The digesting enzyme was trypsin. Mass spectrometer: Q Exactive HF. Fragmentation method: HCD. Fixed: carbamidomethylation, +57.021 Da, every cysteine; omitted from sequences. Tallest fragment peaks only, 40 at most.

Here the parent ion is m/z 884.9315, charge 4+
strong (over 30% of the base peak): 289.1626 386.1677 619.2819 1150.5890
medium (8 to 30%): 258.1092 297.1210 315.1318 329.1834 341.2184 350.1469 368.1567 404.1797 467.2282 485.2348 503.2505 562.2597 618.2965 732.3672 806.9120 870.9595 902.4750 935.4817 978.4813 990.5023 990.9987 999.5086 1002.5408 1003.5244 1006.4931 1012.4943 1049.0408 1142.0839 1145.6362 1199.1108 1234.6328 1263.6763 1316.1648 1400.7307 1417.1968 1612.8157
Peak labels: y2 289.1626, y6 619.2819, b5-H2O 386.1677, y11 1150.5890, y10 1003.5244, y7 732.3672, b5 404.1797, y9 902.4750, y19^2 1049.0408, y15 1612.8157, y22^2 1234.6328, y21^2 1199.1108, y18-NH3^2 990.9987, b3-H2O 258.1092, y20^2 1142.0839, b4-H2O 315.1318, GLIG internal 341.2184, y16^2 870.9595, y5 562.2597, y13 1400.7307, TGAV internal 329.1834, y17^2 935.4817, y18^2 999.5086, b6-H2O 485.2348, y23^2 1316.1648, b6 503.2505, y12 1263.6763, y15^2 806.9120, PDH internal 350.1469, y18-H2O^2 990.5023, y26^3 978.4813
Hits:
* SSTGAVTTSNYANWVQQ[Deamidated]KPDHLFTGLIGGTN[Deamidated]NR (0.85)
* SSTGAVTTSNYANWVQ[Deamidated]QKPDHLFTGLIGGTN[Deamidated]NR (0.10)
These differ only in where the modification sits.
Mods: deamidation on Q17 and deamidation on N31
Formula: C153H234N44O53
Calculated monoisotopic mass: 3535.6968 Da
Matched intensity: 84%
Observed mass: 3535.697 Da